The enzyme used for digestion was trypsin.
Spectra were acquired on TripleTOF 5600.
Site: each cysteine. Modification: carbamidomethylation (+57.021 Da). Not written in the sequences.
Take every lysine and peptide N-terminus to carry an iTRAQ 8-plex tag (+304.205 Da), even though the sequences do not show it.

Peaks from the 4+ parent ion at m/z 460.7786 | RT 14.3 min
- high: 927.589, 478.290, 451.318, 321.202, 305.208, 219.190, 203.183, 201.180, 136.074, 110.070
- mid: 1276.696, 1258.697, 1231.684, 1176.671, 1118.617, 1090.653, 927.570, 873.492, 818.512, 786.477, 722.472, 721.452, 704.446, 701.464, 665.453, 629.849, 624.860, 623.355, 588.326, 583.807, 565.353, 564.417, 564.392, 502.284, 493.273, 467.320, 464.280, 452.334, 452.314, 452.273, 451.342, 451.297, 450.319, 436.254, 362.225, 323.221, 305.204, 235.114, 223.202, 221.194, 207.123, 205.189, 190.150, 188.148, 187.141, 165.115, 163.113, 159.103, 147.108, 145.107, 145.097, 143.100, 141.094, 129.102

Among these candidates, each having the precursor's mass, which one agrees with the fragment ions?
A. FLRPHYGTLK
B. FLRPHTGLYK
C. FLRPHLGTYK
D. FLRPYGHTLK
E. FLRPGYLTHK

A
Ion types: b and y; matched: 10 for A, 5 for B, 5 for C, 8 for D and 4 for E.

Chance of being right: 99%
Assignments:
imm. Y: 136.074
y1: 451.318
imm. H: 110.070
b5++: 478.290
cleaved tag: 305.208
y2: 564.392
b1: 452.273
b2: 565.353
b8: 1276.696
b3: 721.452
b8-H2O: 1258.697
b7++: 588.326
b4: 818.512
b8-H2O++: 629.849
y4: 722.472
b3-NH3: 704.446
b6: 1118.617
y3: 665.453